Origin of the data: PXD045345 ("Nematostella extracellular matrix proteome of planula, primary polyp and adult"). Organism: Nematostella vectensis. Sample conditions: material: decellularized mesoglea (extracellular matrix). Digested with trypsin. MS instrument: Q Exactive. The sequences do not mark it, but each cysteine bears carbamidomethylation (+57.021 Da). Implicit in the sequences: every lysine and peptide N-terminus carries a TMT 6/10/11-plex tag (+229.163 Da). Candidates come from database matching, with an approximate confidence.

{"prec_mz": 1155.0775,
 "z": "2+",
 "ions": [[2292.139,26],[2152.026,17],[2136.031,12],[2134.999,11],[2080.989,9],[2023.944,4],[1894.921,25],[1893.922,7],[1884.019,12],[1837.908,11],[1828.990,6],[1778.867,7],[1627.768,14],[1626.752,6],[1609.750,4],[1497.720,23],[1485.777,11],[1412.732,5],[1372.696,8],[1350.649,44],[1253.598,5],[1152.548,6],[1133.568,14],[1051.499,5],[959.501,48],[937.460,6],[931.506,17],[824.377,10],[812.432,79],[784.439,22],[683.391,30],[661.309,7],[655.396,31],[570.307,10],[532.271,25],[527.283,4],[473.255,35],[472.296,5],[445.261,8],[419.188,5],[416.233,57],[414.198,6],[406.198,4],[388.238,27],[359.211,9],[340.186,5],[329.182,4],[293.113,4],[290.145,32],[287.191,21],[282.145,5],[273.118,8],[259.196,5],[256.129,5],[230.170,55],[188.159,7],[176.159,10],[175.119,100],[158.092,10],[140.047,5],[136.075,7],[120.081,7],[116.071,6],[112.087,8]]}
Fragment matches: 112.087 (imm. R-NH3), 120.081 (imm. F), 136.075 (imm. Y), 158.092 (y(1)-NH3), 175.119 (y(1)), 230.170 (intact tag), 259.196 (a(1)), 273.118 (y(2)-NH3), 287.191 (b(1)), 290.145 (y(2)), 293.113 (int. YE), 329.182 (int. TNL), 340.186 (int. PLE), 388.238 (a(2)), 406.198 (int. LYE), 414.198 (int. PTTN), 416.233 (b(2)), 419.188 (y(3)), 445.261 (a(3)), 473.255 (b(3)), 527.283 (int. PTTNL), 532.271 (y(4)), 570.307 (b(4)), 655.396 (a(5)), 661.309 (y(5)), 683.391 (b(5)), 784.439 (a(6)), 812.432 (b(6)), 824.377 (y(6)), 931.506 (a(7)), 937.460 (y(7)), 959.501 (b(7)), 1051.499 (y(8)), 1152.548 (y(9)), 1253.598 (y(10)), 1350.649 (y(11)), 1372.696 (b(11)), 1485.777 (b(12)), 1497.720 (y(12)), 1626.752 (y(13)), 1893.922 (y(16))
Leading candidate: GEGPLEFPTTNLYELEDR
Reliability: very high
Monoisotopic mass: 2308.1426 Da | Precursor error: -0.9 ppm | Explained intensity: 78% | Bonds covered: 17 of 17 | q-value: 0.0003 | From protein: Ubiquitinyl hydrolase 1 (NEMVEDRAFT_v1g163339, A7RVY4) | Residues: 76-93 | Order not shown by the fragments: none